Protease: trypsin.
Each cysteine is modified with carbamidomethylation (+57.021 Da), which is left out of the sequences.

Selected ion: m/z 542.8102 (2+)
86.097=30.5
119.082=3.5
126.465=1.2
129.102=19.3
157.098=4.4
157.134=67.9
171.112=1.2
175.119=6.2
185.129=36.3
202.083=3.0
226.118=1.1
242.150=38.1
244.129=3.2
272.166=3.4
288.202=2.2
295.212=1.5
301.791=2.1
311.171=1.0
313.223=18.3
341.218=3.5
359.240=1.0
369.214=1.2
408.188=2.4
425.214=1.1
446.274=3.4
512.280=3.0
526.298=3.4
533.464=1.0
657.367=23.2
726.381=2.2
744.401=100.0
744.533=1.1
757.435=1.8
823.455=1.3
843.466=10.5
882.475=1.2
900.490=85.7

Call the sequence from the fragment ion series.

The precursor appears at m/z 542.8102 with charge 2+; its neutral mass is 1083.606 Da.

y series, read from the C-terminus, beginning at water plus a proton (19.018):
y1 175.119: +156.101 = R
y2 288.202: +113.083 = L/I
y3 359.240: +71.038 = A
y4 446.274: +87.034 = S
y6 657.367: +211.093 = a gap that could be N + P
y7 744.401: +87.034 = S
y8 843.466: +99.065 = V
y9 900.490: +57.024 = G
How far from the last y ion to MH+? 184.12 = a gap that could be A + L/I

Stepping through the b ions from the N-terminus, beginning from a proton (1.007):
b2 185.129: +184.122 = a gap that could be A + L/I
b3 242.150: +57.021 = G
b4 341.218: +99.068 = V
b? 726.381: +385.163 = a stretch of undetermined residues
Last b -> MH+ - H2O (whole peptide): 340.22 = a stretch of undetermined residues

Putting the steps together: [184.122 Da]GVS[211.093 Da]SALR. This is not a full sequence. L = Leu or Ile.

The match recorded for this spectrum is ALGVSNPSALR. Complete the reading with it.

184.122 = AL (calculated 184.121)
211.093 = NP (calculated 211.096)
Peptide mass: 1083.604 Da (calculated).

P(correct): 99%
Fragment assignments: 86.097 is immonium L/I, 129.102 is GV-CO internal, 157.098 is GV internal, 157.134 is a2, 171.112 is LG internal, 175.119 is y1, 185.129 is b2, 202.083 is SN internal, 226.118 is GVS-H2O internal, 242.150 is b3, 244.129 is GVS internal, 272.166 is y5 2+, 288.202 is y2, 313.223 is a4, 341.218 is b4, 359.240 is y3, 369.214 is PSAL internal, 446.274 is y4, 526.298 is y5-NH3, 657.367 is y6, 726.381 is b8, 744.401 is y7, 843.466 is y8, 882.475 is y9-H2O, 900.490 is y9